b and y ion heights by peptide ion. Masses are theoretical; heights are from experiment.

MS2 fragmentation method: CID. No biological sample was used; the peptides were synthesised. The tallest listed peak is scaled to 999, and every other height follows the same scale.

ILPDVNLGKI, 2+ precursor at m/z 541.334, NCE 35
227.175 170 b2
428.250 999 y8(2+)
475.787 50 b9(2+)
484.792 20 y9(2+)
765.451 10 b7
855.493 609 y8
950.567 20 b9

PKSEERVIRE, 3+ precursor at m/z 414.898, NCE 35
226.155 70 b2
336.711 70 y5(2+)
364.190 10 b6(2+)
401.233 500 y6(2+)
442.230 60 b4
465.754 30 y7(2+)
509.270 999 y8(2+)
516.314 20 y4
573.317 529 y9(2+)

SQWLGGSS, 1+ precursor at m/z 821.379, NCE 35
307.125 20 y4
402.177 519 b3
420.209 280 y5
515.261 649 b4
572.283 350 b5
606.288 819 y6
629.304 450 b6
716.336 999 b7
734.347 20 y7

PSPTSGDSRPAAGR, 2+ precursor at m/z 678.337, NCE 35
303.178 10 y3
357.704 250 y7(2+)
374.215 20 y4
383.193 10 b4
470.225 20 b5
471.267 330 y5
487.244 40 y10(2+)
527.246 50 b6
537.768 10 y11(2+)
562.770 10 b12(2+)
586.294 410 y12(2+)
627.369 30 y6
629.810 140 y13(2+)
642.273 639 b7
714.401 999 y7
885.406 160 b9
886.449 50 y9
973.481 30 y10
1053.496 10 b11
1074.529 20 y11
1124.533 10 b12
1181.555 60 b13

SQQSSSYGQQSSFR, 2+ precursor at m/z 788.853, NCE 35
322.187 80 y2
344.156 90 b3
409.219 180 y3
431.188 70 b4
496.251 400 y4
518.221 70 b5
573.762 10 y10(2+)
605.253 50 b6
624.310 370 y5
681.308 509 y12(2+)
745.337 40 y13(2+)
752.369 190 y6
768.316 130 b7
809.390 999 y7
825.337 40 b8
953.396 110 b9
972.453 569 y8
1059.485 519 y9
1081.454 160 b10
1146.517 370 y10
1168.487 90 b11
1233.549 430 y11
1255.519 40 b12
1361.608 170 y12
1402.587 50 b13

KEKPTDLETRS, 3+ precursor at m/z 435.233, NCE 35
303.166 333 y5(2+)
350.187 333 b6(2+)
363.199 799 y3
386.240 200 b3
406.729 400 b7(2+)
459.730 67 y8(2+)
471.251 133 b8(2+)
492.241 999 y4
523.777 333 y9(2+)
588.299 866 y10(2+)
605.325 666 y5
699.367 67 b6
720.352 133 y6
918.453 133 y8

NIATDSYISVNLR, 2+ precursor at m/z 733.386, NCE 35
228.134 67 b2
288.203 33 y2
299.171 133 b3
400.219 67 b4
402.246 266 y3
501.314 166 y4
515.246 67 b5
533.780 33 y9(2+)
584.304 166 y10(2+)
588.346 633 y5
602.278 166 b6
619.822 200 y11(2+)
676.364 999 y12(2+)
701.430 599 y6
765.341 233 b7
864.494 166 y7
878.425 400 b8
951.526 166 y8
965.457 133 b9
1064.526 133 b10
1066.553 233 y9
1167.600 400 y10
1178.569 67 b11
1238.638 566 y11
1291.653 33 b12

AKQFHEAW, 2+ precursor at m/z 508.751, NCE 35
200.139 220 b2
205.097 669 y1
276.134 270 y2
306.666 20 b5(2+)
328.198 150 b3
345.156 10 y5(2+)
371.188 200 b6(2+)
405.177 90 y3
406.706 599 b7(2+)
409.185 10 y6(2+)
473.233 180 y7(2+)
475.266 240 b4
542.236 450 y4
612.325 500 b5
689.304 280 y5
741.368 420 b6
812.405 999 b7
817.363 490 y6

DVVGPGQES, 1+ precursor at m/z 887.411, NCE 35
517.225 250 y5
574.247 999 y6
653.325 180 b7
673.315 390 y7
772.384 30 y8
782.368 360 b8